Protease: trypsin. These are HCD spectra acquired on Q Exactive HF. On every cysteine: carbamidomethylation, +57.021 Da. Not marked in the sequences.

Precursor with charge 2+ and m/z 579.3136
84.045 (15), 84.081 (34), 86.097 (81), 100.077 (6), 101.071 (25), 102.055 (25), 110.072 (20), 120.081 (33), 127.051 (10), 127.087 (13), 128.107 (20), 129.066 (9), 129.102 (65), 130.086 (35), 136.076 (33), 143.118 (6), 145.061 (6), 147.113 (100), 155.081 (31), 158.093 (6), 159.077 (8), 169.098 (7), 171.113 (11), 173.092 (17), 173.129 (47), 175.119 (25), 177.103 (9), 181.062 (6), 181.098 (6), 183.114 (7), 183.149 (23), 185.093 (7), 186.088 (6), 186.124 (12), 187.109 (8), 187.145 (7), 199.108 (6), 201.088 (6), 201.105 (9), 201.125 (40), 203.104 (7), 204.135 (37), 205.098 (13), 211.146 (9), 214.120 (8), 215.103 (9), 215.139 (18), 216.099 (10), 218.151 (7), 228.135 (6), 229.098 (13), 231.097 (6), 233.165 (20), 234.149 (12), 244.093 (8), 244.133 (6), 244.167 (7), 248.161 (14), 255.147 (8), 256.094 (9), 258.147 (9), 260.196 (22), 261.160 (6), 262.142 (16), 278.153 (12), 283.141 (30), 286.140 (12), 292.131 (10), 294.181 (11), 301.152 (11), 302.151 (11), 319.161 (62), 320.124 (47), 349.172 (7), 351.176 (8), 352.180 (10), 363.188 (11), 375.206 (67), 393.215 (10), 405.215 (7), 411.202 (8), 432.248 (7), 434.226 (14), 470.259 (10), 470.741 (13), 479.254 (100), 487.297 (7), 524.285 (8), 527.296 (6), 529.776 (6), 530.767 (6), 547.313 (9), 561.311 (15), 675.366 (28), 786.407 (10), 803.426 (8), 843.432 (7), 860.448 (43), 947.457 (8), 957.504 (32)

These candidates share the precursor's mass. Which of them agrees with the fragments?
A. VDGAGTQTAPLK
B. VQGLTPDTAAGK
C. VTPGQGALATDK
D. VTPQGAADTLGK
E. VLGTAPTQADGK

VTPGQGALATDK, option C. The number of matched b and y ions is 4 for A, 4 for B, 12 for C, 8 for D and 4 for E.

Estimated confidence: 0.99
Assigned peaks:
y1+ 147.113
y10++ 479.254
imm. L/I 86.097
y1-H2O+ 129.102
a2+ 173.129
y9+ 860.448
b2+ 201.125
y1-NH3+ 130.086
imm. K-NH3 84.081
y10+ 957.504
internal-PGQ 283.141
y7+ 675.366
imm. Q 101.071
y2+ 262.142
imm. Q-NH3 84.045
y4+ 434.226
y10-NH3++ 470.741
y3+ 363.188
y8-NH3+ 786.407
y8-H2O++ 393.215
y5+ 547.313
internal-PGQGA 411.202
y8+ 803.426
internal-PGQGAL 524.285
b2-H2O+ 183.114
y9-NH3+ 843.432
y2-H2O+ 244.133
y11++ 529.776